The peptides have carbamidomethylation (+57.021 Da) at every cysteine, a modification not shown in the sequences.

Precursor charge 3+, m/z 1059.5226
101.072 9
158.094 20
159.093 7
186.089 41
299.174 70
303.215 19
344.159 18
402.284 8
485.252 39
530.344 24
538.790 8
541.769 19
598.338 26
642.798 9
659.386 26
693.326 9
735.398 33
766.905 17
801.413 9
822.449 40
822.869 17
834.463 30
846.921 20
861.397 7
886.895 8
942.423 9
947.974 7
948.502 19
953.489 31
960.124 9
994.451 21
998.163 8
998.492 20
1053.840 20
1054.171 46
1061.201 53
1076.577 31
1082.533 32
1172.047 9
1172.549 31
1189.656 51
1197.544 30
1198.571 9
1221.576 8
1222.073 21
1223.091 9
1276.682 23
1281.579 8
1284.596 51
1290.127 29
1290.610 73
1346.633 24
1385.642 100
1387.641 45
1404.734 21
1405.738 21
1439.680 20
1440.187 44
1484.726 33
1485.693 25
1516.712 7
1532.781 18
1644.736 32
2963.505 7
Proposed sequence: NALWLHVNQLSQQCVTSDEMYEQVRK
Match probability: 99%
PTMs: only the fixed ones; Formula: C136H214N40O44S2; Calculated mass: 3175.5179 Da; Source protein: Proline-serine-threonine phosphatase-interacting protein 2 (PSTPIP2, Q9H939); Stretches of unproven order: N1-A2, R25-K26
Labelled peaks:
| m/z | ion |
|---|---|
| 101.072 | Q immonium |
| 158.094 | a_2 |
| 159.093 | W immonium |
| 186.089 | b_2 |
| 299.174 | b_3 |
| 303.215 | y_2 |
| 344.159 | int SQQ |
| 402.284 | y_3 |
| 485.252 | b_4 |
| 530.344 | y_4 |
| 538.790 | b_9++ |
| 541.769 | y_8++ |
| 598.338 | b_5 |
| 642.798 | y_10++ |
| 659.386 | y_5 |
| 693.326 | y_11++ |
| 735.398 | b_6 |
| 766.905 | b_13++ |
| 822.449 | y_6 |
| 822.869 | y_13++ |
| 834.463 | b_7 |
| 846.921 | b_14++ |
| 886.895 | y_14++ |
| 942.423 | y_15-NH3++ |
| 948.502 | b_8 |
| 953.489 | y_7 |
| 960.124 | y_23+++ |
| 994.451 | y_16++ |
| 1053.840 | precursor-NH3+++ |
| 1054.171 | precursor-NH3+++ 13C |
| 1076.577 | b_9 |
| 1082.533 | y_8 |
| 1172.047 | y_19++ |
| 1189.656 | b_10 |
| 1197.544 | y_9 |
| 1221.576 | y_20++ |
| 1222.073 | y_20++ 13C |
| 1276.682 | b_11 |
| 1281.579 | y_21-NH3++ |
| 1284.596 | y_10 |
| 1290.127 | y_21++ |
| 1346.633 | y_22++ |
| 1385.642 | y_11 |
| 1404.734 | b_12 |
| 1405.738 | b_12 13C |
| 1439.680 | y_23++ |
| 1440.187 | y_23++ 13C |
| 1484.726 | y_12 |
| 1532.781 | b_13 |
| 1644.736 | y_13 |

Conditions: Taxonomy: Homo sapiens. Conditions of this sample: extract: whole proteome; method: triplex SILAC (light/medium/heavy), basic reversed-phase fractionation, Q Exactive; silac mix: light DMSO, medium lenalidomide 1 uM, heavy lenalidomide 10 uM; fraction: 19. The enzyme used for digestion was trypsin. Method used for fragmentation: HCD.